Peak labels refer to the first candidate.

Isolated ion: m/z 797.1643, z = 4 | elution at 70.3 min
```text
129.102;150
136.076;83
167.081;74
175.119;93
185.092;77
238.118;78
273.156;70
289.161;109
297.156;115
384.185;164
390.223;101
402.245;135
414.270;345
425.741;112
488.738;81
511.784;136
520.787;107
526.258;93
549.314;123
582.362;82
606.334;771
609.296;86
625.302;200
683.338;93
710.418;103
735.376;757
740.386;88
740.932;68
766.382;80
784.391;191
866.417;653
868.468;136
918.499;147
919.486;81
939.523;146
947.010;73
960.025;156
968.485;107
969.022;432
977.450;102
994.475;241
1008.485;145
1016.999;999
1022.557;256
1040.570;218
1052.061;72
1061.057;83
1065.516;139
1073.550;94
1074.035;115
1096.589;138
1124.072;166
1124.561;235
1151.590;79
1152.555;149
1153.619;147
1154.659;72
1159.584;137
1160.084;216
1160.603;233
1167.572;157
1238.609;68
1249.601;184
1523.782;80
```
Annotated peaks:
167.081 → int(PS-H2O)
175.119 → y(1)
185.092 → int(PS)
289.161 → y(2)
297.156 → int(PAQ)
384.185 → int(PAQS)
390.223 → b(8)-H2O²⁺
402.245 → y(3)
414.270 → b(4)
425.741 → b(9)-H2O²⁺
488.738 → y(8)-H2O²⁺
511.784 → b(11)-H2O²⁺
520.787 → b(11)²⁺
526.258 → int(PAQSAA)
549.314 → y(4)
582.362 → b(6)
606.334 → y(5)
625.302 → y(11)²⁺
710.418 → b(7)
735.376 → y(6)
866.417 → y(7)
918.499 → b(18)²⁺
939.523 → b(10)
960.025 → b(19)-H2O²⁺
969.022 → b(19)²⁺
977.450 → y(8)-NH3
994.475 → y(8)
1008.485 → y(18)-NH3²⁺
1016.999 → y(18)²⁺
1022.557 → b(11)-H2O
1040.570 → b(11)
1052.061 → b(21)-H2O²⁺
1061.057 → b(21)²⁺
1065.516 → y(9)
1073.550 → y(19)²⁺
1096.589 → b(22)²⁺
1124.072 → y(20)²⁺
1152.555 → y(10)
1159.584 → y(21)²⁺
1160.084 → y(21)²⁺ M+1
1160.603 → b(23)²⁺
1238.609 → y(23)²⁺
1249.601 → y(11)
Putative peptide: KTALPAQSAATLPARTQETPSAQMEGFLNR [confident, 99%]
Calculated mass: 3184.6299 Da
Share of listed intensity explained: 80%
Bond coverage: 19 of 29
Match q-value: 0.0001
Source protein: Spectrin beta chain, non-erythrocytic 1 (SPTBN1, Q01082)
Location: 2177-2206
Neutral mass: 3184.628 Da
Residues the ladder does not order: K1-L4, P5-A6, S8-A9, P13-E18

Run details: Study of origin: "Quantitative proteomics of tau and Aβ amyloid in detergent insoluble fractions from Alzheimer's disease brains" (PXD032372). The sample was sourced from Homo sapiens. Sample details: material: frontal cortex; clinical group: Alzheimer's disease. Protease: Lys-N. The spectra come from Orbitrap Eclipse, and fragmentation was by HCD.